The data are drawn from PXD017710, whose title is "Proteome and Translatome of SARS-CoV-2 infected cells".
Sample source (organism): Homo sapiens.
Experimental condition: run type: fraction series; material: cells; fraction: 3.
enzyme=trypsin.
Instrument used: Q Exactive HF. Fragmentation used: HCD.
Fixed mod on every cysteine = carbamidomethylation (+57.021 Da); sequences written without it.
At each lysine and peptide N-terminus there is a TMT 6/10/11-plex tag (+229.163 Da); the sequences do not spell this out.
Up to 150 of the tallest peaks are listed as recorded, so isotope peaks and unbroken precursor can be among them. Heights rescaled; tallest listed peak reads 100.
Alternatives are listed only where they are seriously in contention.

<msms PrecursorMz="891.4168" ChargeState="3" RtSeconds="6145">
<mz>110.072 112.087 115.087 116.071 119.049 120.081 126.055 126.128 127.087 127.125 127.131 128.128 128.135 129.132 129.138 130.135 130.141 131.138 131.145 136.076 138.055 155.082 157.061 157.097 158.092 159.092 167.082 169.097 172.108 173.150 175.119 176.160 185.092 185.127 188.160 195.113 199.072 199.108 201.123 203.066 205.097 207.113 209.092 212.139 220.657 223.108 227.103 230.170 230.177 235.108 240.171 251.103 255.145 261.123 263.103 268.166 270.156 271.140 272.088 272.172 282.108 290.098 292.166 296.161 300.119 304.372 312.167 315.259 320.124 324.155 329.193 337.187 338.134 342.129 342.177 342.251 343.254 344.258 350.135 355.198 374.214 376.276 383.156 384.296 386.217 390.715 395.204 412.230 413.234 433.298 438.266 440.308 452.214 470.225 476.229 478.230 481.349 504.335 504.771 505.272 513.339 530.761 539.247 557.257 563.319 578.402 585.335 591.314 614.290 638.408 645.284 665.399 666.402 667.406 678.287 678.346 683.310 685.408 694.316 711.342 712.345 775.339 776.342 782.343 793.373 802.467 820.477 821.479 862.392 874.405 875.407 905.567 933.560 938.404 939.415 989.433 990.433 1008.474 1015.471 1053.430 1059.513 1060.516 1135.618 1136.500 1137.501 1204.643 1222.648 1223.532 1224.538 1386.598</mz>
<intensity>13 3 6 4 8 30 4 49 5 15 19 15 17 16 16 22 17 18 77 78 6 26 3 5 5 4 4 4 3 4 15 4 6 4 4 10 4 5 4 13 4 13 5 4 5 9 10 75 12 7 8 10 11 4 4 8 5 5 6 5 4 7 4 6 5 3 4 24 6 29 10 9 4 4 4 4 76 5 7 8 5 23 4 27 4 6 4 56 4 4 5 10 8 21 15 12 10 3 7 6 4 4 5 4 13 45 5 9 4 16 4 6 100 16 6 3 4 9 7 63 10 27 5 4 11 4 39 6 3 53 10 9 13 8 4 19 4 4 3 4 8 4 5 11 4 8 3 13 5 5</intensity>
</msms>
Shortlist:
* LPPEPGLSDSYSFDYPSDM[Oxidation]GPR - high
Mods: oxidation on M19
Elemental formula: C116[13C]4H175N26[15N]O40S
Calculated monoisotopic mass: 2671.2315 Da
Bonds covered: 15 of 21
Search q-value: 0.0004
Protein match: Isoform 2 of Ribonucleoprotein PTB-binding 1 (RAVER1, Q8IY67-2)
Species: Homo sapiens
Measured neutral mass: 2671.229 Da
Order taken from the database: P3-E4, P5-G6, S8-D9, Y11-F13, S17-D18
Assignments: 666.402: b4, 136.076: imm Y, 131.145: reporter ion, 343.254: b1, 230.170: intact tag, 711.342: y7-CH4SO, 412.230: y4-CH4SO, 874.405: y8-CH4SO, 126.128: reporter ion, 820.477: b6, 120.081: imm F, 324.155: internal-PPE, 775.339: y7, 315.259: a1, 130.135: reporter ion, 470.225: internal-PGLSD, 127.131: reporter ion, 989.433: y9-CH4SO, 131.138: reporter ion, 130.141: reporter ion, 128.135: reporter ion, 129.132: reporter ion, 129.138: reporter ion, 638.408: a4, 667.406: b4 isotope, 175.119: y1, 127.125: reporter ion, 476.229: y4, 128.128: reporter ion, 933.560: b7, 1223.532: y11-CH4SO, 478.230: internal-PPEPG, 1136.500: y10-CH4SO, 255.145: y2-NH3, 875.407: y8-CH4SO isotope, 329.193: y3, 440.308: b2, 712.345: y7-CH4SO isotope, 905.567: a7, 591.314: internal-PPEPGL, 1204.643: b10-H2O, 268.166: internal-PGL, 355.198: internal-PGLS, 938.404: y8, 290.098: internal-SDS, 350.135: internal-SFD, 320.124: internal-SYS-H2O, 821.479: b6 isotope, 272.088: internal-SDS-H2O, 678.287: y6, 1224.538: y11-CH4SO isotope, 776.342: y7 isotope, 1135.618: b9, 300.119: internal-PSD, 272.172: y2, 344.258: b1 isotope, 1386.598: y12-CH4SO, 158.092: y1-NH3, 557.257: internal-PGLSDS, 1053.430: y9, 990.433: y9-CH4SO isotope, 413.234: y4-CH4SO isotope, 614.290: y6-CH4SO, 1137.501: y10-CH4SO isotope, 312.167: y3-NH3, 939.415: y8 isotope, 282.108: internal-PSD-H2O, 802.467: b6-H2O, 338.134: internal-SYS, 112.087: imm R-NH3, 1222.648: b10